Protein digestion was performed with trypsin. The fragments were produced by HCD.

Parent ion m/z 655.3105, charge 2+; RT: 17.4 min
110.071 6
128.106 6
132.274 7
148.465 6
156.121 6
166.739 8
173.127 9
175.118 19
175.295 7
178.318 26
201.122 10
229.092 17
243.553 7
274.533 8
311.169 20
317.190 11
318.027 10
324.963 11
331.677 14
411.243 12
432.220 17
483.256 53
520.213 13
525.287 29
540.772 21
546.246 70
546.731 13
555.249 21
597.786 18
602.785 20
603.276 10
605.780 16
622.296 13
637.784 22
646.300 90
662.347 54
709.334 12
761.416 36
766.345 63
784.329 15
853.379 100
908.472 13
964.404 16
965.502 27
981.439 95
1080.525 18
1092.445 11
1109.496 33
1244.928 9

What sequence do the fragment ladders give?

The precursor has m/z 655.3105 and charge 2+, which gives a neutral mass of 1308.606 Da.

In the y series, reading runs from the C-terminus and begins at water plus a proton (19.018):
y1 175.118: +156.100 = R
y3 317.190: +142.072 = a gap consistent with A + A
y4 432.220: +115.030 = D
y5 622.296: +190.076 = W(+3.99)
y6 709.334: +87.038 = S
y7 766.345: +57.011 = G
y8 853.379: +87.034 = S
y9 981.439: +128.060 = Q
y10 1109.496: +128.057 = Q
Interval from the last y ion to the full peptide (MH+): 200.12 = a gap consistent with L/I + S, or T + V

Reading, N- to C-terminus: (200.12 Da)QQSGSW(kyn)D(142.072 Da)R (unresolved stretches are given as masses).

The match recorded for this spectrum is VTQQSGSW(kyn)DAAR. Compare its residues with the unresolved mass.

VT accounts for the 200.12 gap (calc. 200.116).
AA accounts for the 142.072 gap (calc. 142.074).
The whole peptide comes to 1308.606 Da, against 1308.606 measured.

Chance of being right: 90%
What each peak is:
ion	m/z
y8	853.379
y9	981.439
precursor-H2O 2+	646.300
y10-H2O 2+	546.246
y7	766.345
y10	1109.496
y10 2+	555.249
b3-H2O	311.169
y1	175.118
y4	432.220
y11 2+	605.780
y9-NH3	964.404
y5	622.296
y10-NH3 2+	546.731
y6	709.334
y3	317.190
b2	201.122
a2	173.127